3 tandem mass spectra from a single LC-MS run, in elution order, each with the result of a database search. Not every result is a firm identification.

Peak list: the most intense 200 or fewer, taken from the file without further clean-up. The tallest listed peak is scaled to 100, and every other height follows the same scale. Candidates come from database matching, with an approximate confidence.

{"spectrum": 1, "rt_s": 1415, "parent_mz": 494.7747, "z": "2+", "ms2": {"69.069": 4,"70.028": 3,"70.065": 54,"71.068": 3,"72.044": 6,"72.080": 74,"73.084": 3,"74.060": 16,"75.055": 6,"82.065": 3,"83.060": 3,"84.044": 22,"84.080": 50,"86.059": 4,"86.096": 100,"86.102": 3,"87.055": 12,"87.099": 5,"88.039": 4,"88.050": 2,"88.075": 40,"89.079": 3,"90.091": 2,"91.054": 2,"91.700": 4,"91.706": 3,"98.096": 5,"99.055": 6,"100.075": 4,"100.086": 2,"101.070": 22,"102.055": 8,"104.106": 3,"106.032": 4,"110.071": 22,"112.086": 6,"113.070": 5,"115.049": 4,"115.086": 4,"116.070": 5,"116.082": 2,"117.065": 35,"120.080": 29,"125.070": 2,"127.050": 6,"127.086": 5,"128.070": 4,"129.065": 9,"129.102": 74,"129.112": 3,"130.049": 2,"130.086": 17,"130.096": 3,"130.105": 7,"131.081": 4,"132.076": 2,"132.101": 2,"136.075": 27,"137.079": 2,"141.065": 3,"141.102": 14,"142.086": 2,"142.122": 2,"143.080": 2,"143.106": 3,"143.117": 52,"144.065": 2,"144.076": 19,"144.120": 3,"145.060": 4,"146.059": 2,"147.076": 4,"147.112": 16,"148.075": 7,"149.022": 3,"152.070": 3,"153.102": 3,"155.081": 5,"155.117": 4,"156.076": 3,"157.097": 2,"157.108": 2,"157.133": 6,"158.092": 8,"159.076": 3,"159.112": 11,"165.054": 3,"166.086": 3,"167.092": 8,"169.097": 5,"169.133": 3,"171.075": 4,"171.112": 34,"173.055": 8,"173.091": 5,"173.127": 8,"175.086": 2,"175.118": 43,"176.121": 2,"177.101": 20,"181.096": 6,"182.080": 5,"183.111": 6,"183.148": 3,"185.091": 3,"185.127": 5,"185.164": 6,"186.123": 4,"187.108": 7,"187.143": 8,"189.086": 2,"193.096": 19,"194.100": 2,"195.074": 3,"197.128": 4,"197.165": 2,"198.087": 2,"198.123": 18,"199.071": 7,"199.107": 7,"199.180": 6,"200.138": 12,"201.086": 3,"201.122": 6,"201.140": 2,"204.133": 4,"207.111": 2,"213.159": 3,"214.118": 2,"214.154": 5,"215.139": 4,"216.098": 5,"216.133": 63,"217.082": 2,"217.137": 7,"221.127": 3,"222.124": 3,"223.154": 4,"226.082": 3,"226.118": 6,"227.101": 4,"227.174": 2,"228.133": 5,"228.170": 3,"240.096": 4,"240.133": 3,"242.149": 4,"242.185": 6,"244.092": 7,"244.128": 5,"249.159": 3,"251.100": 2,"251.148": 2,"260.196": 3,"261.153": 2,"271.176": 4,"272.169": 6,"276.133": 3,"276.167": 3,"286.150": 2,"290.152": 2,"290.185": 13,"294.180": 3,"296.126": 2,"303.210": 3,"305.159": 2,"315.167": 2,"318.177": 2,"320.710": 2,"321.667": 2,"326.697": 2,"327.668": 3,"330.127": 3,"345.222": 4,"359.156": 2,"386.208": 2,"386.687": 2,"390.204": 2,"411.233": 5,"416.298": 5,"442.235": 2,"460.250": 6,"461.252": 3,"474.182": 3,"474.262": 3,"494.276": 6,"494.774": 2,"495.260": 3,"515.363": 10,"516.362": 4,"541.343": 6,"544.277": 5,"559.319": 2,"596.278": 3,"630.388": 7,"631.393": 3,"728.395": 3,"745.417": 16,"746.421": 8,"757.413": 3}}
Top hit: [Carbamidomethyl]-SVDDVIKR
Confidence in the match: 65%
Annotation: 72.080 = imm V | 73.084 = imm V 13C | 84.080 = imm K-NH3 | 86.096 = imm L/I | 87.099 = imm L/I 13C | 88.039 = imm D | 112.086 = imm R-NH3 | 117.065 = a1+ | 129.112 = imm R | 145.060 = b1+ | 157.108 = y1-H2O+ | 158.092 = y1-NH3+ | 175.118 = y1+ | 176.121 = y1+ 13C | 216.133 = a2+ | 217.137 = a2+ 13C | 226.118 = b2-H2O+ | 244.128 = b2+ | 303.210 = y2+ | 330.127 = int(VDD) | 359.156 = b3+ | 416.298 = y3+ | 474.182 = b4+ | 494.774 = prec++ | 515.363 = y4+ | 516.362 = y4+ 13C | 630.388 = y5+ | 631.393 = y5+ 13C | 728.395 = y6-NH3+ | 745.417 = y6+ | 746.421 = y6+ 13C

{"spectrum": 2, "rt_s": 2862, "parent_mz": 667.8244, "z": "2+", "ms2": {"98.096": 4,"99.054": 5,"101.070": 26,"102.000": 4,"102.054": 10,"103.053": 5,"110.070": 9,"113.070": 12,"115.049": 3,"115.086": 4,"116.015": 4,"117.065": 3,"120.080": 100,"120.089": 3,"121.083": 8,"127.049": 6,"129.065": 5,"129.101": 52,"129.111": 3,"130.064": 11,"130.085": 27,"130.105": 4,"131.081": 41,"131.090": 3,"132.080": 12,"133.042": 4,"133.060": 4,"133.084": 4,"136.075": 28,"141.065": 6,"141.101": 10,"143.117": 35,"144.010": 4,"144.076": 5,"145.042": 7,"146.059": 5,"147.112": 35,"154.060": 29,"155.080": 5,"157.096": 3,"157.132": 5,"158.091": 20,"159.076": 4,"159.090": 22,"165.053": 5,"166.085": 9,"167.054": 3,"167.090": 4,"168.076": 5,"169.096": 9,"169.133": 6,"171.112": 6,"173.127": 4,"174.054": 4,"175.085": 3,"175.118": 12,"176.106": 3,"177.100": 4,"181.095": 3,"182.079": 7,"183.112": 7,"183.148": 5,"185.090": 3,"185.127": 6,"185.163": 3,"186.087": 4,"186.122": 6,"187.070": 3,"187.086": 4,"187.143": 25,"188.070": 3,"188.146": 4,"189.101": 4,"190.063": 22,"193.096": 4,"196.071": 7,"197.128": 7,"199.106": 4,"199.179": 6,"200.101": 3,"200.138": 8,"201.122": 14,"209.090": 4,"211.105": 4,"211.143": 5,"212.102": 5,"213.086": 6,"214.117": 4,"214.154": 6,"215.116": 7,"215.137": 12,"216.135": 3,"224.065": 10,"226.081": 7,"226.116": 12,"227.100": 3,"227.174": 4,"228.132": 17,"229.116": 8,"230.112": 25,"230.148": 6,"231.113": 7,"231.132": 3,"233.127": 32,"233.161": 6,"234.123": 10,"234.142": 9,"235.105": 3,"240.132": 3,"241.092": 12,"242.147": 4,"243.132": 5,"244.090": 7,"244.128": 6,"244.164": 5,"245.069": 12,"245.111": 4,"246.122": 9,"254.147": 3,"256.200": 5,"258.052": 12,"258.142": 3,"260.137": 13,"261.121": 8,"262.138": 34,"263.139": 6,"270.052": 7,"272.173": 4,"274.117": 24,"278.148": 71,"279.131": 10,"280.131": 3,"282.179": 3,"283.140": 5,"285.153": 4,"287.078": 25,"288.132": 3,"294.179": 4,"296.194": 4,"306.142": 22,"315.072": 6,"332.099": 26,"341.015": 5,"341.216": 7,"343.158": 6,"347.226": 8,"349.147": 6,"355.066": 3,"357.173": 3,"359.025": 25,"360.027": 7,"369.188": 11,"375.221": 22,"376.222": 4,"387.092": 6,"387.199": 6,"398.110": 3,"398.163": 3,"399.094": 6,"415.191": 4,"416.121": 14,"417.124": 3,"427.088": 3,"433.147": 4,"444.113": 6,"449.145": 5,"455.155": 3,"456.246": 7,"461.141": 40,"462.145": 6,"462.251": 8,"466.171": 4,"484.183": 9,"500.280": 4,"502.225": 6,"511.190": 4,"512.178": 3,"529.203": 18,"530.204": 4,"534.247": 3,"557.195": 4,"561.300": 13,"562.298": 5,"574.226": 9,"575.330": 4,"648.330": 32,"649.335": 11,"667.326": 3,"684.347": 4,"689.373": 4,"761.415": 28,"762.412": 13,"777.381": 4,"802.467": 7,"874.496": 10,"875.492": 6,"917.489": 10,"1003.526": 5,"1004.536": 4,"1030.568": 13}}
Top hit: [Carbamidomethyl]-C[Carbamidomethyl]NEIISWLDK
Confidence in the match: 70%
Annotation: 102.054 = imm E | 129.101 = y1-H2O+ | 130.085 = y1-NH3+ | 131.090 = y1-NH3+ 13C | 133.042 = imm C(cam) | 147.112 = y1+ | 159.090 = imm W | 190.063 = a1+ | 244.128 = y2-H2O+ | 245.111 = y2-NH3+ | 262.138 = y2+ | 263.139 = y2+ 13C | 315.072 = b2-NH3+ | 332.099 = b2+ | 357.173 = int(NEI) | 369.188 = int(ISW-H2O) | 375.221 = y3+ | 376.222 = y3+ 13C | 387.199 = int(ISW) | 433.147 = a3+ | 444.113 = b3-NH3+ | 461.141 = b3+ | 462.145 = b3+ 13C | 500.280 = int(IISW) | 502.225 = int(SWLD) | 557.195 = b4-NH3+ | 561.300 = y4+ | 562.298 = y4+ 13C | 574.226 = b4+ | 648.330 = y5+ | 649.335 = y5+ 13C | 761.415 = y6+ | 762.412 = y6+ 13C | 874.496 = y7+ | 875.492 = y7+ 13C

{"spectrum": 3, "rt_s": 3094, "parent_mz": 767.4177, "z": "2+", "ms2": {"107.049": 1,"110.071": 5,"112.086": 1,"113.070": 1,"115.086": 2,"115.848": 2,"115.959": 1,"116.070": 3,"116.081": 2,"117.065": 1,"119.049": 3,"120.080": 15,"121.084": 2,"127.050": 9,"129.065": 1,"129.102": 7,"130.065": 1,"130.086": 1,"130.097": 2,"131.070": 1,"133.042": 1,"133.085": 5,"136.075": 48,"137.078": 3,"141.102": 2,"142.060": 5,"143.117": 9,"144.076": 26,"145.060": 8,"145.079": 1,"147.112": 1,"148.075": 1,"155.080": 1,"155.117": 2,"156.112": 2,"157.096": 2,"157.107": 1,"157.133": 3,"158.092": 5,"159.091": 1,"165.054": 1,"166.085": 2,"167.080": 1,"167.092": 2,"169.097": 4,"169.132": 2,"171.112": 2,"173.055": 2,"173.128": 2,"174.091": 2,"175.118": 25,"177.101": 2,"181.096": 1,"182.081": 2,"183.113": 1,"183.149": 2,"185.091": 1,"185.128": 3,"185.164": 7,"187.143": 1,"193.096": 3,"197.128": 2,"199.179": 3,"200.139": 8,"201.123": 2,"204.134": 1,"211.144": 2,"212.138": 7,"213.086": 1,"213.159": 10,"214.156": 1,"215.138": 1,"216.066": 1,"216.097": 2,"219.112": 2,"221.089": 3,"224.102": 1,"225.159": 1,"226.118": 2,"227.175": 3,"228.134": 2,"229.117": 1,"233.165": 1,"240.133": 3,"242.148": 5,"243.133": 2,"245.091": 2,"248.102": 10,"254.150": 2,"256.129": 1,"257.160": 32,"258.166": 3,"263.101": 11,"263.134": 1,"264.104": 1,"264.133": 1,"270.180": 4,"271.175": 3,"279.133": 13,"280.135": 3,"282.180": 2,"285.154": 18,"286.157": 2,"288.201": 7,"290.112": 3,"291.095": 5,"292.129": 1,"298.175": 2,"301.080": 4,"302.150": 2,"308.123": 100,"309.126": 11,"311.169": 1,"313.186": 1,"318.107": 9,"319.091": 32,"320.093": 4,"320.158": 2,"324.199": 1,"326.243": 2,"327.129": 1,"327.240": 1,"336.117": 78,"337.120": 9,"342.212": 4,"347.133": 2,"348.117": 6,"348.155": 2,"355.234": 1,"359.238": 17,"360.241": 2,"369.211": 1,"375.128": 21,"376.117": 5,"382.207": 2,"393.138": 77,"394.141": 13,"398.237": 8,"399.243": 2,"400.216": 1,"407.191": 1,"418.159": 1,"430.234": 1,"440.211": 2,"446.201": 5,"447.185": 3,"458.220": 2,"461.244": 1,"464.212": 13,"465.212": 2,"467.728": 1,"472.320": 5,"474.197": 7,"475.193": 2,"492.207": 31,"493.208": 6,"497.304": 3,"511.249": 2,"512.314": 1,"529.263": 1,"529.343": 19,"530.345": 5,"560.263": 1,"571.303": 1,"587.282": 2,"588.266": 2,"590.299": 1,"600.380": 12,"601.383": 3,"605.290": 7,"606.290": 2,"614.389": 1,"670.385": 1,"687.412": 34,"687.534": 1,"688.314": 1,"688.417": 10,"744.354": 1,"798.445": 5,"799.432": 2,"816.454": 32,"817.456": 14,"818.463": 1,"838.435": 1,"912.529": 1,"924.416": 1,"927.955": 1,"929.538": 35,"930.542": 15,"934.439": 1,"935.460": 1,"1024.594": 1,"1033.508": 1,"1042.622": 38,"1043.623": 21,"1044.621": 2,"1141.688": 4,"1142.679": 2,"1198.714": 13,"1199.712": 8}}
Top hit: [Carbamidomethyl]-DYGVLLESAGIALR
Confidence in the match: 50%
Alternative assignments: D[Carbamidomethyl]YGVLLESAGIALR (prob. 10%)
The site of the modification is ambiguous.
Annotation, assuming the first: 112.086 = imm R-NH3 | 129.065 = int(AG) | 129.102 = int(GV-CO) | 136.075 = imm Y | 137.078 = imm Y 13C | 143.117 = int(GI-CO) | 145.060 = a1+ | 157.096 = int(GV) | 157.107 = y1-H2O+ | 157.133 = int(IA-CO) | 158.092 = y1-NH3+ | 171.112 = int(GI) | 173.055 = b1+ | 175.118 = y1+ | 185.128 = int(IA) | 185.164 = int(VL-CO) | 193.096 = int(YG-CO) | 199.179 = int(LL-CO) | 213.159 = int(VL) | 215.138 = int(LE-CO) | 216.097 = int(SAG) | 221.089 = int(YG) | 227.175 = int(LL) | 242.148 = int(AGI) | 243.133 = int(LE) | 270.180 = int(GVL) | 271.175 = y2-NH3+ | 288.201 = y2+ | 308.123 = a2+ | 309.126 = a2+ 13C | 313.186 = int(AGIA) | 318.107 = b2-H2O+ | 320.158 = int(YGV) | 326.243 = int(VLL) | 336.117 = b2+ | 337.120 = b2+ 13C | 342.212 = y3-NH3+ | 355.234 = int(GIAL) | 359.238 = y3+ | 360.241 = y3+ 13C | 375.128 = b3-H2O+ | 393.138 = b3+ | 394.141 = b3+ 13C | 400.216 = y8-NH3++ | 464.212 = a4+ | 465.212 = a4+ 13C | 472.320 = y4+ | 474.197 = b4-H2O+ | 492.207 = b4+ | 493.208 = b4+ 13C | 512.314 = y5-NH3+ | 529.343 = y5+ | 530.345 = y5+ 13C | 587.282 = b5-H2O+ | 600.380 = y6+ | 601.383 = y6+ 13C | 605.290 = b5+ | 606.290 = b5+ 13C | 670.385 = y7-NH3+ | 687.412 = y7+ | 688.417 = y7+ 13C | 798.445 = y8-H2O+ | 799.432 = y8-NH3+ | 816.454 = y8+ | 817.456 = y8+ 13C | 818.463 = y8+ 13C2 | 929.538 = y9+ | 930.542 = y9+ 13C | 934.439 = b8+ | 1042.622 = y10+ | 1043.623 = y10+ 13C | 1044.621 = y10+ 13C2 | 1141.688 = y11+ | 1198.714 = y12+ | 1199.712 = y12+ 13C

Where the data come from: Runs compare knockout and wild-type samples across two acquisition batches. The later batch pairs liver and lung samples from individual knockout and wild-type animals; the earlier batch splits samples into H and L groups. Sample details: genotype: wild type. Enzyme: trypsin. Spectra were acquired by HCD fragmentation.